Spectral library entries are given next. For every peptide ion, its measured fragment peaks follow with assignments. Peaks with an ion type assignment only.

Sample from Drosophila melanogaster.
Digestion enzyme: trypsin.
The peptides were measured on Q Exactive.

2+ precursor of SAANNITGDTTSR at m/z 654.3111
131.08, 10 [a2]
159.08, 20 [b2]
175.12, 2 [y1]
186.09, 6 [int. AN]
229.09, 5 [int. NN]
230.11, 5 [b3]
300.13, 7 [int. ANN]
344.15, 2 [b4]
441.17, 9 [b5-NH3]
458.20, 7 [b5]
464.25, 11 [y4]
554.26, 7 [b6-NH3]
571.28, 5 [b6]
579.27, 2 [y5]
636.29, 27 [y6]
645.80, 2 [parent-NH3++]
737.34, 100 [y7]
850.43, 25 [y8]
947.45, 2 [y9-NH3]
964.47, 18 [y9]
1078.52, 12 [y10]
Confidence: 99%